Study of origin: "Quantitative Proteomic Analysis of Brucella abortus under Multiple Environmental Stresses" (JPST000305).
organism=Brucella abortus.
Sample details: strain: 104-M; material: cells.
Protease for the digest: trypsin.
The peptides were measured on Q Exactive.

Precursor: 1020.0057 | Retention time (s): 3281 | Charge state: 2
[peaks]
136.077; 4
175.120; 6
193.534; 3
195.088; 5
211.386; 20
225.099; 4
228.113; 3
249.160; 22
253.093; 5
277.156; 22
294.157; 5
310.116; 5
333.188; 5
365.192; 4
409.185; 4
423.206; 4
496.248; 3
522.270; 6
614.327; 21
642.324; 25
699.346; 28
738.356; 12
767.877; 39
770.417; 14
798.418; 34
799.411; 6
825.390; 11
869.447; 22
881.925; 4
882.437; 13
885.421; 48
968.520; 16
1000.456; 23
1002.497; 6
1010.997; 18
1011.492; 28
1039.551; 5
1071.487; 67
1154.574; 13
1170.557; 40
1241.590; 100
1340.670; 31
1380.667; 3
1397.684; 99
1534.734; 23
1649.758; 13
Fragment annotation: imm Y = 136.077 | y1 = 175.120 | int(HG) = 195.088 | int(DH-CO) = 225.099 | a2 = 249.160 | int(DH) = 253.093 | b2 = 277.156 | int(HGV) = 294.157 | int(DHG) = 310.116 | y3 = 333.188 | int(HGVA) = 365.192 | int(DHGV) = 409.185 | y4 = 496.248 | a5 = 614.327 | b5 = 642.324 | b6 = 699.346 | y6 = 738.356 | y14++ = 767.877 | a7 = 770.417 | b7 = 798.418 | y15++ = 825.390 | b8 = 869.447 | y16++ = 881.925 | b16++ = 882.437 | y7 = 885.421 | b9 = 968.520 | y8 = 1000.456 | p-H2O++ = 1010.997 | p-NH3++ = 1011.492 | b10 = 1039.551 | y9 = 1071.487 | b11 = 1154.574 | y10 = 1170.557 | y11 = 1241.590 | y12 = 1340.670 | y13-NH3 = 1380.667 | y13 = 1397.684 | y14 = 1534.734 | y15 = 1649.758
Possible sequences:
* YLLDHGVAVADFNQYGTR, 0.99
PTMs: none
Calculated monoisotopic mass: 2037.9908 Da
From protein: Aconitate hydratase (acnA, Q57FS8)
Position in protein: 694-711